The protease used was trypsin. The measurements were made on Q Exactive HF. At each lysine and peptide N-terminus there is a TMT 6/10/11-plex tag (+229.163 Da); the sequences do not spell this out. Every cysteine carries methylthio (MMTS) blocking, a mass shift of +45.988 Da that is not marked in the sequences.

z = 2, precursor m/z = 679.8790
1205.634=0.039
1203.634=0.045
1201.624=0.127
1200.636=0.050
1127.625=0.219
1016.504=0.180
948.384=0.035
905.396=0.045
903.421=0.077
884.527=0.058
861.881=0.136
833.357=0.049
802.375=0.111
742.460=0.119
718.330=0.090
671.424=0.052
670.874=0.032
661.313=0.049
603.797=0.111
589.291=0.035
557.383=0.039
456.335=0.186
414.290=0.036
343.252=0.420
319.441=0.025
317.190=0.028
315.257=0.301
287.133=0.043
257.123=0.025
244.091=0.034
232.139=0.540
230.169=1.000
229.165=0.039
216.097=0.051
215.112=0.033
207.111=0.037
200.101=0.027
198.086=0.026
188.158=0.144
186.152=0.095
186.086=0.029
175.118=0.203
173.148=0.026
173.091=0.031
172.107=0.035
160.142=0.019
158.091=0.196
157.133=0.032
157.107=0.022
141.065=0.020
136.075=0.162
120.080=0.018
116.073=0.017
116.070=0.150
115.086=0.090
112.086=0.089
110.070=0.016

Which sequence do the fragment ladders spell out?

A precursor at m/z 679.8790 with charge 2+ means a neutral mass of 1357.743 Da.

Take water plus a proton (19.018) as the start and read the y series from the C-terminus:
y1 175.118: +156.100 = R
y2 232.139: +57.021 = G
y 802.375: +570.236 = a gap (residues unknown)
y 903.421: +101.046 = T
y 1016.504: +113.083 = L/I
Last y -> MH+ (whole peptide): 342.25 = L/I with the terminal +229.16

b ladder, starting at 1.007 for a proton, read from the N-terminus:
b1 343.252: +342.245 = L/I with the terminal +229.16
b2 456.335: +113.083 = L/I
b3 557.383: +101.048 = T
b 671.424: +114.041 = perhaps N, or G + G
b 742.460: +71.036 = A
b 884.527: +142.067 = perhaps A + A
b 1127.625: +243.098 = a gap that may be D + Q, or E + N, or G + W (this step gives no order)
From the last b ion to the whole peptide (MH+ - H2O): 213.12 = a gap that may be G + R, or N + V (this step gives no order)

The steps fix LLT{114.041}A{142.067}{243.098}GR, where a mass stands for residues that they leave open. Each L may be isoleucine.

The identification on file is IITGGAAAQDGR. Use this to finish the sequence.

114.041: GG, 114.043 by calculation
142.067: AA, 142.074 by calculation
243.098: QD, 243.086 by calculation
Peptide mass: 1357.752 Da (calculated).

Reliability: secure
Interpreted peaks:
112.086,imm. R-NH3
157.107,y1-H2O
158.091,y1-NH3
172.107,internal-AQ-CO
175.118,y1
186.086,internal-GGA
198.086,internal-TGG-H2O
200.101,internal-AQ
215.112,y2-NH3
216.097,internal-TGG
230.169,intact tag
232.139,y2
244.091,internal-QD
257.123,internal-GGAA
287.133,internal-TGGA
315.257,a1
343.252,b1
456.335,b2
557.383,b3
670.874,parent-H2O 2+
671.424,b5
742.460,b6
802.375,y9
884.527,b8
903.421,y10
1016.504,y11
1127.625,b10